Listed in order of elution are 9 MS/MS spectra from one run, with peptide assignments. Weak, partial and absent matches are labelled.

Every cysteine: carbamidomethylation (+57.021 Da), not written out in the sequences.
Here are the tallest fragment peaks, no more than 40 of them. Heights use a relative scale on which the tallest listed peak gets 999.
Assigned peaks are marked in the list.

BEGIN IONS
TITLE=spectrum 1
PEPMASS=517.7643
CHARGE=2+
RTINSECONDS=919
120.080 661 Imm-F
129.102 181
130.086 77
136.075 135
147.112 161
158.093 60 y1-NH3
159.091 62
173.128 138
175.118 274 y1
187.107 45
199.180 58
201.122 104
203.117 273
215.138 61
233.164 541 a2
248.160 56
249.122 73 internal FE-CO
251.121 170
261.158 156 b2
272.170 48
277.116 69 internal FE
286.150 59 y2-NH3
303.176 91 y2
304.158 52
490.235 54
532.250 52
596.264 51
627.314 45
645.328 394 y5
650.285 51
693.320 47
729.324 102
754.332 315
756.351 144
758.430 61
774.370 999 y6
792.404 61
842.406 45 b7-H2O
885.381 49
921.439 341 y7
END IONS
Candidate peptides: {"LFEQ(+0.98)NVQR": 0.65, "LFEQN(+0.98)VQR": 0.30}

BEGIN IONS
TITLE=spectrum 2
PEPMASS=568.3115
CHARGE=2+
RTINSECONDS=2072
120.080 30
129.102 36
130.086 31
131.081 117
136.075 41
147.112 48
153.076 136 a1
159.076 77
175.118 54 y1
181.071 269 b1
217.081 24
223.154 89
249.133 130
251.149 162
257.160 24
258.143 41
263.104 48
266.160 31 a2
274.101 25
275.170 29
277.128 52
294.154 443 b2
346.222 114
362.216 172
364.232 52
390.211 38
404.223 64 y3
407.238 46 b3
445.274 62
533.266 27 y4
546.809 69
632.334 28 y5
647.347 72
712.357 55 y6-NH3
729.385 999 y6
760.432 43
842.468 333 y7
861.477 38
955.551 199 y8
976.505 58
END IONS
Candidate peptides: {"(+43.01)-HLLPVETQR": 0.99}
Molecular formula: C49H82N16O15 | Error: -5.4 ppm | Backbone bonds with an ion: 7 of 8

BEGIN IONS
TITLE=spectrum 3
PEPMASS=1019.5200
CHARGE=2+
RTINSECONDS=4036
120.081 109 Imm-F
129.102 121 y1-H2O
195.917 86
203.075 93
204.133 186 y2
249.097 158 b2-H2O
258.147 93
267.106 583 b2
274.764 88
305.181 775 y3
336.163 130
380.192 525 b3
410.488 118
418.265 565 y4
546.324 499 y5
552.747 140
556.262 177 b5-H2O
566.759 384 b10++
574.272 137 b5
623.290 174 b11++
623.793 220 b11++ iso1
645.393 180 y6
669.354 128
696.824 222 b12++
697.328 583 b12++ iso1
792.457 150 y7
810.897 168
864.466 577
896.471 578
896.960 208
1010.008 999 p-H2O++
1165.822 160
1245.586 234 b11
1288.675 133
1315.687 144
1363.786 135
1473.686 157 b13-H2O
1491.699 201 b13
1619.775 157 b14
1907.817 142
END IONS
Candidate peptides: {"EHLGHESDNLLFVQITGK as its M+1 isotope": 0.90}
Molecular formula: C90H141N25O29 | Backbone bonds with an ion: 10 of 17

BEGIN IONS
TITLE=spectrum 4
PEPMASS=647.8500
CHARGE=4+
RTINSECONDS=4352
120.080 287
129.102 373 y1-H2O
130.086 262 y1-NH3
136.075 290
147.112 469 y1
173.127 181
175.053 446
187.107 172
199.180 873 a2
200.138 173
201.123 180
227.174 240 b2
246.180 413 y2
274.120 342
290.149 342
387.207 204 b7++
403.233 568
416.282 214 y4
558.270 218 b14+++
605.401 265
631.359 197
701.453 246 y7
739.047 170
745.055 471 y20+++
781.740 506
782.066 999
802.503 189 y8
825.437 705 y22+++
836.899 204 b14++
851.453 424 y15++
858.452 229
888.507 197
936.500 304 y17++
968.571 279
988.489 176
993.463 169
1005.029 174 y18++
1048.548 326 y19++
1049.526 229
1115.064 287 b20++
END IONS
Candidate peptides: {"ILQHSHGIEEERQDLTTALGLVK as its M+1 isotope": 0.90}
Molecular formula: C112H187N33O37 | Backbone bonds with an ion: 15 of 22

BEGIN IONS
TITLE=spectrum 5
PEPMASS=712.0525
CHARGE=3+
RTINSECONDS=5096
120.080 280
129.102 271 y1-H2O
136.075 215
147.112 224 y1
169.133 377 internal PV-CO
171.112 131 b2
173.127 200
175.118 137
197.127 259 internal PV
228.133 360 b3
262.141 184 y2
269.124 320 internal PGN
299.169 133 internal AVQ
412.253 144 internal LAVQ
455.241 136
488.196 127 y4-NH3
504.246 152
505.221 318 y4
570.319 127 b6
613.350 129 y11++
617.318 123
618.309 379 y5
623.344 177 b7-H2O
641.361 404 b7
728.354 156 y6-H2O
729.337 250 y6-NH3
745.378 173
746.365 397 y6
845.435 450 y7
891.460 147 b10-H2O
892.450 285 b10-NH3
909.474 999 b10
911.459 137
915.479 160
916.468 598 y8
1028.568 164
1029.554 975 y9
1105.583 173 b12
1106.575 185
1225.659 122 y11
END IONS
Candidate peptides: {"LGGLTQAPGNPVLAVQINQ(+0.98)DK": 0.70, "LGGLTQAPGNPVLAVQIN(+0.98)QDK": 0.30}

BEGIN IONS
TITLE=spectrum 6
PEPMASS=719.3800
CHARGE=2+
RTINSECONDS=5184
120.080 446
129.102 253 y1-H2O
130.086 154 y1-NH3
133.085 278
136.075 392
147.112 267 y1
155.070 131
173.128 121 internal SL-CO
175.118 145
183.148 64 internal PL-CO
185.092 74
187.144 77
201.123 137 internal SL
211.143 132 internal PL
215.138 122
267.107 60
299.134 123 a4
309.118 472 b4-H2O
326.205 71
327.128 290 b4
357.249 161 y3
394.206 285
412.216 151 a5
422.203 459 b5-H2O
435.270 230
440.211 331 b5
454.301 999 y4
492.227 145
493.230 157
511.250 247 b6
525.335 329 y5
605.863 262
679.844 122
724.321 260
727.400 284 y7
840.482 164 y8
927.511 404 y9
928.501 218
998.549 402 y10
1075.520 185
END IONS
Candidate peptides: {"(-17.03)-QAGSLASLSDAPPLK": 0.99}
Molecular formula: C63H104N16O22 | Error: -3.9 ppm | Backbone bonds with an ion: 9 of 14

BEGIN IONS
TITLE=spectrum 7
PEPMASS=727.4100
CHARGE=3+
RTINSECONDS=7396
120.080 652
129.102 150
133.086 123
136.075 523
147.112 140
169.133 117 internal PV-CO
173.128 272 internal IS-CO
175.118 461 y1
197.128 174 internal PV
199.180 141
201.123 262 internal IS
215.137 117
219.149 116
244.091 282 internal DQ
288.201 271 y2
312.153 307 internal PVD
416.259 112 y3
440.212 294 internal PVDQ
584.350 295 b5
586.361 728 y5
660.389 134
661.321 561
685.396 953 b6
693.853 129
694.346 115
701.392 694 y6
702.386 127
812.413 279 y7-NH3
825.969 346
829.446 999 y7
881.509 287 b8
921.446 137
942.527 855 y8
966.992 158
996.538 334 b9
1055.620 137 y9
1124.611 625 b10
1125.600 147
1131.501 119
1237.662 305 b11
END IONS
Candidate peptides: {"RISVQTPVDQLLQDGLQLR as its M+1 isotope": 0.90}
Molecular formula: C94H163N29O30 | Backbone bonds with an ion: 12 of 18

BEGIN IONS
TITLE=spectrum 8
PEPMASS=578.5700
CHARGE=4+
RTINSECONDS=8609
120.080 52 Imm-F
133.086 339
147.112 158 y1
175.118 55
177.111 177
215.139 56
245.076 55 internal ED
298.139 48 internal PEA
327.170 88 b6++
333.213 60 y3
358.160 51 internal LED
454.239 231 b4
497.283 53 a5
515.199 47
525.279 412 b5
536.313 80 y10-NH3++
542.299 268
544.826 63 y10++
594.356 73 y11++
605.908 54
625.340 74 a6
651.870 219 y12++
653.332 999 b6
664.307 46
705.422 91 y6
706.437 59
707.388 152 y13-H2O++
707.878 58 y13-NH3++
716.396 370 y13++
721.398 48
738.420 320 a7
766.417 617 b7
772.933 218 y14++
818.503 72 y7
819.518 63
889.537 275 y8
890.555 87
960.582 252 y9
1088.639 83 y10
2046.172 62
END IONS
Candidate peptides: {"RPEAAQLLEDVQAALKPFSVK as its M+1 isotope": 0.90}
Molecular formula: C104H172N28O31 | Backbone bonds with an ion: 14 of 20

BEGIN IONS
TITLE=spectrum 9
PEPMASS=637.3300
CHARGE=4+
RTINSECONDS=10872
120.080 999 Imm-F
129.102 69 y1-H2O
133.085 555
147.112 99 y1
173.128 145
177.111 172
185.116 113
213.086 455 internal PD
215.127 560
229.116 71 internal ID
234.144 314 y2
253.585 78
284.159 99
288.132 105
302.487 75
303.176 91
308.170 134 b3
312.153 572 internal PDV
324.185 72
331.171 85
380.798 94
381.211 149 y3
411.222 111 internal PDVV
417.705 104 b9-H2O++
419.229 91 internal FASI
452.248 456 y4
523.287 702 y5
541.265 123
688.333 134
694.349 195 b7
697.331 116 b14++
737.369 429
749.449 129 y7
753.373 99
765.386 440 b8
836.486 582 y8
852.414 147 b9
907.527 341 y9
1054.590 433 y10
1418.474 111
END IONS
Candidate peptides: {"GIHSAIDASQ(+0.98)TPDVVFASILAAFSK": 0.65, "GIHSAIDASQTPDVVFASILAAFSK as its M+1 isotope": 0.35}

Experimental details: The sample under study is from Homo sapiens. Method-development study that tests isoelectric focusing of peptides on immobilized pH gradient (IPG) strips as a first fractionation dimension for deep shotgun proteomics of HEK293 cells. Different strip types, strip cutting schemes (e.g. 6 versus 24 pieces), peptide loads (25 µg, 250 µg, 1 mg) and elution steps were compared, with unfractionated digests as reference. The sample: run type: fraction series; strain: HEK293; material: cells; dose: 1 mg peptide; fraction: 03. The protease used was trypsin. How were the ions fragmented? By HCD.